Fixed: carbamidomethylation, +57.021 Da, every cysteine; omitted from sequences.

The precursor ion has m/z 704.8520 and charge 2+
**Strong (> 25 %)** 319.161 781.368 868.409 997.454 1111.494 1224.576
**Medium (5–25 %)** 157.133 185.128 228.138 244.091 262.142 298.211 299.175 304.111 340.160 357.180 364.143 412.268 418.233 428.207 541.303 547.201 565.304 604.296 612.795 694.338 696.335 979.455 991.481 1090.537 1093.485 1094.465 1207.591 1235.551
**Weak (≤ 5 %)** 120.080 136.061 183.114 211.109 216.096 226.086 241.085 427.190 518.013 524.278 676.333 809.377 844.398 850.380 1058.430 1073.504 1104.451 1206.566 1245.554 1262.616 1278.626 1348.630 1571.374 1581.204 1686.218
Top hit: AILNESSEFVGDK
Match probability: 0.99
Formula: C61H97N15O23
Calculated monoisotopic mass: 1407.6882 Da
Precursor mass error: +0.9 ppm
Intensity explained: 81%
Cleavages seen: 10 of 12
Protein match: Triosephosphate isomerase, cytosolic (CTIMC, P48491)
Protein positions: 101-113
Species: Arabidopsis thaliana
Observed mass: 1407.689 Da
Order not fixed by the main ion series: A1-I2, D12-K13
Fragment matches: 120.08: imm F | 157.13: a2 | 185.13: b2 | 262.14: y2 | 298.21: b3 | 319.16: y3 | 357.18: internal-LNE | 418.23: y4 | 524.28: b5-NH3 | 541.30: b5 | 565.30: y5 | 612.80: y11++ | 676.33: y6-H2O | 694.34: y6 | 696.34: parent-NH3++ | 781.37: y7 | 844.40: b8 | 850.38: y8-H2O | 868.41: y8 | 979.46: y9-H2O | 991.48: b9 | 997.45: y9 | 1073.50: b10-NH3 | 1090.54: b10 | 1093.49: y10-H2O | 1094.47: y10-NH3 | 1111.49: y10 | 1206.57: y11-H2O | 1224.58: y11 | 1245.55: b12-NH3

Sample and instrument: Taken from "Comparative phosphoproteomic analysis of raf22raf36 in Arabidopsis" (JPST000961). Species sampled: Arabidopsis thaliana. Protein cleavage by trypsin. Acquired on TripleTOF 5600.